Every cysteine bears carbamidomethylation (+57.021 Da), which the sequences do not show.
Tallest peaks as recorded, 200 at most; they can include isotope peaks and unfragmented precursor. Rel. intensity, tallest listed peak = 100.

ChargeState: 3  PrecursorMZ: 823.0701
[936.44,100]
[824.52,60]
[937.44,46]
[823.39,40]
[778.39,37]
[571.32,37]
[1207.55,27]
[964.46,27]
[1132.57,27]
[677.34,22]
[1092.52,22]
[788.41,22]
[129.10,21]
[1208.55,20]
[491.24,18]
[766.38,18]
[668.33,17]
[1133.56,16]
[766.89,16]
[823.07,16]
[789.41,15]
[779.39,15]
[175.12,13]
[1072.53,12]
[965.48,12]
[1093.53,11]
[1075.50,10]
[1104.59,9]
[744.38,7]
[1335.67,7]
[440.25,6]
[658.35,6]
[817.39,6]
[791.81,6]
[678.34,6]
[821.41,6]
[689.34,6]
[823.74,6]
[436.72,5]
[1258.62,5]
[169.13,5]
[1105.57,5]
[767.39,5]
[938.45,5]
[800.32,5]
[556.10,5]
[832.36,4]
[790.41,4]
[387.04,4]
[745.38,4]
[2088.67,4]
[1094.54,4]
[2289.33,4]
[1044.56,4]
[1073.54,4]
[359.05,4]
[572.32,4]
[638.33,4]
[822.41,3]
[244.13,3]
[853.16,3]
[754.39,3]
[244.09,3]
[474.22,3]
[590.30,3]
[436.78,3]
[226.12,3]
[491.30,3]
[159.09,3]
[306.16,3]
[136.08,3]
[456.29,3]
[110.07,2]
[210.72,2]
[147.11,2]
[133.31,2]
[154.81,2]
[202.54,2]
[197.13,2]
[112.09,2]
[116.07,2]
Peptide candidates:
* VRTVDSYDPVKDQWTSVANMR (confidence 0.99)
Modifications: none
Matched intensity: 68%
Bonds covered: 15 of 20
Protein match: Kelch-like protein 2 (KLHL2, O95198)
Residues: 367-387
Protein's organism: Homo sapiens
Precursor neutral mass: 2466.188 Da
Ion assignments: 112.09 (imm R-NH3), 136.08 (imm Y), 159.09 (imm W), 169.13 (internal PV-CO), 175.12 (y1), 197.13 (internal PV), 244.09 (internal DQ), 244.13 (internal KD), 306.16 (y2), 440.25 (internal DPVK), 456.29 (b4), 474.22 (y4-NH3), 491.24 (y4), 571.32 (b5), 572.32 (b5 13C), 590.30 (y5), 658.35 (b6), 668.33 (y11(2+)), 677.34 (y6), 678.34 (y6 13C), 754.39 (internal PVKDQW), 766.38 (y13(2+)), 766.89 (y13(2+) 13C), 767.39 (y13(2+) 13C2), 778.39 (y7), 779.39 (y7 13C), 817.39 (prec-NH3(3+)), 821.41 (b7), 822.41 (b7 13C), 823.07 (prec(3+)), 936.44 (b8), 937.44 (b8 13C), 938.45 (b8 13C2), 964.46 (y8), 1072.53 (b19-H2O(2+)), 1075.50 (y9-NH3), 1092.52 (y9), 1093.53 (y9 13C), 1094.54 (y9 13C2), 1132.57 (b10), 1133.56 (b10 13C), 1207.55 (y10), 1208.55 (y10 13C), 1335.67 (y11)

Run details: The sample originates from Homo sapiens. Digestion of the proteins employed trypsin. MS/MS fragmentation: HCD.